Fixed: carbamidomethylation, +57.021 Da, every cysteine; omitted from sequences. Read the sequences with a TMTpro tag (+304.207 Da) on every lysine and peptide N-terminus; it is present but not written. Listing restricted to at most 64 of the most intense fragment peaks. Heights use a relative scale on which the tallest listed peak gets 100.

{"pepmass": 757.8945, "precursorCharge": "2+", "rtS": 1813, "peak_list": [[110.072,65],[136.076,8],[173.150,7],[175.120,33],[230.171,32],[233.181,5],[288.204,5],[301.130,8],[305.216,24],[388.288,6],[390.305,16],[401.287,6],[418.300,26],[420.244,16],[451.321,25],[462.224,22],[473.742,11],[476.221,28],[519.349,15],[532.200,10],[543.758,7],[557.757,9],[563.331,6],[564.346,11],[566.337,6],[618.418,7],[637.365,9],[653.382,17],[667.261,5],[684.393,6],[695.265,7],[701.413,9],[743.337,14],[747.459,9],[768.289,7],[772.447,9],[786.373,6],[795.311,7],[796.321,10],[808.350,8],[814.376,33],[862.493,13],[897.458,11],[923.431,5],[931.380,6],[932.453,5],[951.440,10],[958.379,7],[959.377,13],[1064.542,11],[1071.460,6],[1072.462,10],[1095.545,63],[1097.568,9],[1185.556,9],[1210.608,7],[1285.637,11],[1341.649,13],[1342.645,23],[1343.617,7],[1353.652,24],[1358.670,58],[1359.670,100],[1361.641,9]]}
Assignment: DYCAHYLIR [almost certain, 99%]
PTMs: only the fixed ones; Error: +4.8 ppm; Matched intensity: 34%; Source protein: NADH dehydrogenase [ubiquinone] 1 beta subcomplex subunit 7 (Ndufb7, Q9CR61); Location: 57-65; Taxon: Mus musculus; Order not shown by the fragments: Y2-C3
Matched peaks:
- y1+, 175.120
- y2+, 288.204
- y3+, 401.287
- y5+, 701.413
- y6+, 772.447
- y8+, 1095.545
- b1+, 420.244
- b3+, 743.337
- b4+, 814.376
- b5+, 951.440
- b5++, 476.221
- b6++, 557.757
- internal-YCAH, 532.200
- Imm-H, 110.072
- Imm-Y, 136.076
- tag ion, 305.216

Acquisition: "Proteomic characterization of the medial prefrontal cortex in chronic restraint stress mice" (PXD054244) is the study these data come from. Derived from Mus musculus. The sample: material: medial prefrontal cortex. Digestion of the proteins employed trypsin. The instrument was Orbitrap Fusion Lumos.